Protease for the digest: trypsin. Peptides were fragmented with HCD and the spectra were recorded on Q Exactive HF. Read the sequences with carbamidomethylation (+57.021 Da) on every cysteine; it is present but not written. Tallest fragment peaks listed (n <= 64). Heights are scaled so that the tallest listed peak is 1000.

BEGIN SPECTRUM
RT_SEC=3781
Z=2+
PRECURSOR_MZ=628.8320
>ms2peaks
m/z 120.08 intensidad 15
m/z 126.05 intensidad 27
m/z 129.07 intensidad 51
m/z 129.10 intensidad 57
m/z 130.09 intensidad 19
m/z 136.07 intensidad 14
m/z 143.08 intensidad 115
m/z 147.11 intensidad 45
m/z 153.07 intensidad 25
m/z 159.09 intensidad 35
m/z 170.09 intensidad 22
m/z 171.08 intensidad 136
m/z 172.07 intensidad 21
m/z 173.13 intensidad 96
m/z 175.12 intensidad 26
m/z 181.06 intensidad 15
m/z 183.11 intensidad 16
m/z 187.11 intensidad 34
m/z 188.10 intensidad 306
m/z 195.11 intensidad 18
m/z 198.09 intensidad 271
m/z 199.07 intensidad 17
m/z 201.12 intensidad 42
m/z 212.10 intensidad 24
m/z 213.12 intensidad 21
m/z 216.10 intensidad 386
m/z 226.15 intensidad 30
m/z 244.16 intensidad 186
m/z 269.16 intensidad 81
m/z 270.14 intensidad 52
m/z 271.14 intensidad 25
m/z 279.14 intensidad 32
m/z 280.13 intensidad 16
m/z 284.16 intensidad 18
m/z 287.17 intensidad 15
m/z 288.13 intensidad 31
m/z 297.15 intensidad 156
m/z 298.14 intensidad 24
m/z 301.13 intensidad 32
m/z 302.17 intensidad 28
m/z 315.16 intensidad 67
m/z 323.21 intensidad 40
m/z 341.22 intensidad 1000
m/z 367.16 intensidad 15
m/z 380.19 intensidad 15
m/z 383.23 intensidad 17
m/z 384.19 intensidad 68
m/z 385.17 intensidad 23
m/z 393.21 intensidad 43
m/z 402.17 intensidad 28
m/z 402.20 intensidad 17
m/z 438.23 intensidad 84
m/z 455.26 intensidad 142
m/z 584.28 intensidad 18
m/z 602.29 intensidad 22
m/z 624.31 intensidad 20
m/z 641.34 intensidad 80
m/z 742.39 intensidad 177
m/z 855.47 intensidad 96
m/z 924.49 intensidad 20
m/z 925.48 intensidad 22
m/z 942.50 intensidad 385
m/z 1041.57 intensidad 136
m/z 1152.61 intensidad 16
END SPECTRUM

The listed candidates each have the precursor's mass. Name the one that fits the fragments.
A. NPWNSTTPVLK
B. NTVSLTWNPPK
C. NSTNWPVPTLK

Candidate B, NTVSLTWNPPK.

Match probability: 99%
Matched peaks: y3 (341.22), b2 (216.10), y8 (942.50), a2 (188.10), b2-H2O (198.09), y2 (244.16), y6 (742.39), b3-H2O (297.15), y4 (455.26), y9 (1041.57), y7 (855.47), TV-CO internal (173.13), y4-NH3 (438.23), y5 (641.34), b4-H2O (384.19), b3 (315.16), y1-H2O (129.10), y1 (147.11), TV internal (201.12), y3-H2O (323.21), immonium W (159.09), VS internal (187.11), WN internal (301.13), TW internal (288.13), y2-H2O (226.15), SLT internal (302.17), b3-NH3 (298.14), NP internal (212.10), b4-NH3 (385.17), y8-NH3 (925.48), y8-H2O (924.49), y5-NH3 (624.31), y1-NH3 (130.09), PP internal (195.11), SLT-H2O internal (284.16), b2-NH3 (199.07), b4 (402.20), TV-H2O internal (183.11), a3 (287.17)